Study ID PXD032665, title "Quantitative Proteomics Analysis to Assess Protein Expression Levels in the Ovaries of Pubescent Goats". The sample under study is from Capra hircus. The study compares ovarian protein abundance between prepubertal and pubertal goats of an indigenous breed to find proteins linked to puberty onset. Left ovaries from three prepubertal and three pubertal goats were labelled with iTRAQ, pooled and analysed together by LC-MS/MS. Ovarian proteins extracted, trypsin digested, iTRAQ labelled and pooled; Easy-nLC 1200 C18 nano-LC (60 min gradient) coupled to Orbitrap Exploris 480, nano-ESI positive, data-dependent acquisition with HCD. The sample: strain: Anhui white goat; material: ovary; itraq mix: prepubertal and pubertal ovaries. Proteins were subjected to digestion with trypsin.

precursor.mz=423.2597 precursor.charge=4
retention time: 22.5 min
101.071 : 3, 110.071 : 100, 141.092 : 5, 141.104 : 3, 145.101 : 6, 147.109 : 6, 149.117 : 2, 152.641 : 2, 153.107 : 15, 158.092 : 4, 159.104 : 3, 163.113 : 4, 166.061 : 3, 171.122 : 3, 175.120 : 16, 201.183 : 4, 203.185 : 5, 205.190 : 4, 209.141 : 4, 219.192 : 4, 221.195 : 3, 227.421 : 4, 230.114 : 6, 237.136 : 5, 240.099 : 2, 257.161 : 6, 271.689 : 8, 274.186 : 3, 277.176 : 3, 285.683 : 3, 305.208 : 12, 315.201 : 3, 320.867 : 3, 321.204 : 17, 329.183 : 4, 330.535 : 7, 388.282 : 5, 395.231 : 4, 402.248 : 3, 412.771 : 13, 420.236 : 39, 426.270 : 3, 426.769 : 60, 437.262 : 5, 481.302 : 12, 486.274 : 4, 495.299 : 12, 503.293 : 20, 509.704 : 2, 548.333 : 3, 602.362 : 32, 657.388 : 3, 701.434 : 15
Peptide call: [iTRAQ8plex]-DK[iTRAQ8plex]HVVTQVR (0.99)
Modifications: an iTRAQ 8-plex tag on the N-terminus and an iTRAQ 8-plex tag on K2 | Theoretical neutral mass: 1689.0147 Da | Precursor error: -3.0 ppm | Share of listed intensity explained: 66% | Bonds covered: 8 of 8 | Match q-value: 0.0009 | Order taken from the database: none
What each peak is:
ion	m/z
imm Q	101.071
imm H	110.071
y1-NH3	158.092
y1	175.120
internal HV-CO	209.141
internal TQ	230.114
internal HV	237.136
y2-NH3	257.161
y2	274.186
internal VTQ	329.183
b3+++	330.535
y3	402.248
b1	420.236
b2++	426.769
y4-NH3	486.274
b3++	495.299
y4	503.293
y5	602.362
y6	701.434